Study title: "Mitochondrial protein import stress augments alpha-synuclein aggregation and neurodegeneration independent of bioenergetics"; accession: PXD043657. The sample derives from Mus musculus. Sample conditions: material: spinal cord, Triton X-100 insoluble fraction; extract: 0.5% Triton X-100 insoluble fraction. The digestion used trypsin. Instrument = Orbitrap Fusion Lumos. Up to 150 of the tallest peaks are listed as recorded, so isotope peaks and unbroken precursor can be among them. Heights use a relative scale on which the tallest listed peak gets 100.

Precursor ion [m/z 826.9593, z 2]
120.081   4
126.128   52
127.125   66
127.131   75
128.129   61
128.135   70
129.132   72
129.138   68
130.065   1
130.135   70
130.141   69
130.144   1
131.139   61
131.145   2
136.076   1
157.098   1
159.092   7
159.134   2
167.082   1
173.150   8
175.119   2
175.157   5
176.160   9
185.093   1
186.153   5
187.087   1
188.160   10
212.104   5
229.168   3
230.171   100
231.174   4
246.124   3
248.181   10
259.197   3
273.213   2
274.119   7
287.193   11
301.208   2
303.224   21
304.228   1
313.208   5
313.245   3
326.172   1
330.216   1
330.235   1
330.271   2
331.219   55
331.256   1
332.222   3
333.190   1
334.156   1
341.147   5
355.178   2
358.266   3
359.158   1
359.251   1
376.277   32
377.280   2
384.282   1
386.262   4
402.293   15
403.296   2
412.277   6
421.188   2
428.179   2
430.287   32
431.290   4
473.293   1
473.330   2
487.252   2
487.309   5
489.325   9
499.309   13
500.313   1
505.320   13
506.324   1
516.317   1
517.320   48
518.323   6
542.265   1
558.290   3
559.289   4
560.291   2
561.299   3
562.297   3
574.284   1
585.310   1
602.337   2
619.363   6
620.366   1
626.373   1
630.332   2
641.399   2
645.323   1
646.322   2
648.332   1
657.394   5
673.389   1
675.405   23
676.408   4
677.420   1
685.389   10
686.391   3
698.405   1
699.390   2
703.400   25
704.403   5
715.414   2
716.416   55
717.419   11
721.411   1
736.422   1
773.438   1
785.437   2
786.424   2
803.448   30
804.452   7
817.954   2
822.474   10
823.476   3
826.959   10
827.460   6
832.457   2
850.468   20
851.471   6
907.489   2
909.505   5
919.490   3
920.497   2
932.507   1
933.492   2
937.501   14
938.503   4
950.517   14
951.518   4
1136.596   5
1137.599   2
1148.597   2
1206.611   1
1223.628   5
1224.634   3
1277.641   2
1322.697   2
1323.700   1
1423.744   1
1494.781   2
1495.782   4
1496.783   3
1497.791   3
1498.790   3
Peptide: [+229.1629]-TVSWFSPNEK[+229.1629] (prob. 0.99)
Calculated mass: 1651.8976 Da; Mass error: +3.9 ppm; From protein: Leukocyte surface antigen CD47 (Cd47, Q61735); Position in protein: 131-140; Organism: Mus musculus; Residues whose order the peaks leave open: none
Assignments: F immonium = 120.081, reporter = 126.128, reporter = 127.125, reporter = 127.131, reporter = 128.129, reporter = 128.135, reporter = 129.132, reporter = 129.138, reporter = 130.135, reporter = 130.141, reporter = 130.144, reporter = 131.139, reporter = 131.145, int(SP-CO) = 157.098, W immonium = 159.092, int(SP-H2O) = 167.082, int(SP) = 185.093, int(PN) = 212.104, tag ion = 230.171, tag ion isotope = 231.174, int(SW-CO) = 246.124, int(SW) = 274.119, a1 = 303.224, a1 isotope = 304.228, b1 = 331.219, b1 isotope = 332.222, int(WF) = 334.156, int(PNE) = 341.147, y1-H2O = 358.266, y1-NH3 = 359.251, y1 = 376.277, y1 isotope = 377.280, a2 = 402.293, a2 isotope = 403.296, b2-H2O = 412.277, int(SWF) = 421.188, int(SPNE) = 428.179, b2 = 430.287, b2 isotope = 431.290, y2-H2O = 487.309, a3 = 489.325, b3-H2O = 499.309, b3-H2O isotope = 500.313, y2 = 505.320, y2 isotope = 506.324, b3 = 517.320, b3 isotope = 518.323, y3-NH3 = 602.337, y3 = 619.363, y3 isotope = 620.366, a4 = 675.405, a4 isotope = 676.408, b4-H2O = 685.389, b4-H2O isotope = 686.391, y4-H2O = 698.405, y4-NH3 = 699.390, b4 = 703.400, b4 isotope = 704.403, y4 = 716.416, y4 isotope = 717.419, y5-H2O = 785.437, y5-NH3 = 786.424, y5 = 803.448, y5 isotope = 804.452, parent-H2O++ = 817.954, a5 = 822.474, a5 isotope = 823.476, parent++ = 826.959, parent++ isotope = 827.460, b5-H2O = 832.457, b5 = 850.468, b5 isotope = 851.471, a6 = 909.505, b6-H2O = 919.490, b6-H2O isotope = 920.497, y6-H2O = 932.507, y6-NH3 = 933.492, b6 = 937.501, b6 isotope = 938.503, y6 = 950.517, y6 isotope = 951.518, y7 = 1136.596, y7 isotope = 1137.599, b8 = 1148.597, y8-NH3 = 1206.611, y8 = 1223.628, y8 isotope = 1224.634, b9 = 1277.641, y9 = 1322.697, y9 isotope = 1323.700